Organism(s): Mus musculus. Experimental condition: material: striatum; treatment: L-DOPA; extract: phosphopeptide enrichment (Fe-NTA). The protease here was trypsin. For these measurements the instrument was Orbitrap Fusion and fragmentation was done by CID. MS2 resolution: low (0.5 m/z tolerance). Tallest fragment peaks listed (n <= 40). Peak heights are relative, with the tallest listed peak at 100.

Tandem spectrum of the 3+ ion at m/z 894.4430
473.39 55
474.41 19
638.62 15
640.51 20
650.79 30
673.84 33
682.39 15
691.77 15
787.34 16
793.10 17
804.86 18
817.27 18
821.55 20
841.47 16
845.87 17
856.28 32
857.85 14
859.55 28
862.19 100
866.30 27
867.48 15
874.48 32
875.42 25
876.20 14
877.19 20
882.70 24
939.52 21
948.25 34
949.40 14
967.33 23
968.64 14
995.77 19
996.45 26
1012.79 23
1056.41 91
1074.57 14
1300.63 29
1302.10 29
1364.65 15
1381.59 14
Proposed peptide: (+229.16)-HEGLAETPETSPESLSFS(+79.97)PK(+229.16), 90%
Formula: C109[13C]8H184N25[15N]2O42P
Calculated mass: 2680.3039 Da
Precursor error: +1.2 ppm
Share of listed intensity explained: 51%
Bonds covered: 8 of 19
Protein match: Ankyrin-2 (Ank2, Q8C8R3)
Position in protein: 2196-2215
Species: Mus musculus
Matched peaks: 473.39 y2, 474.41 y2 13C, 640.51 y3, 650.79 y9^2, 682.39 b11-H2O^2, 691.77 b11^2, 787.34 y4, 804.86 b13^2, 857.85 y13^2, 859.55 y14-H3PO4^2, 862.19 parent-H3PO4^3, 866.30 b6, 867.48 b6 13C, 874.48 y5, 948.25 b16^2, 1012.79 b17-H2O^2, 1074.57 y7, 1300.63 y9, 1381.59 b11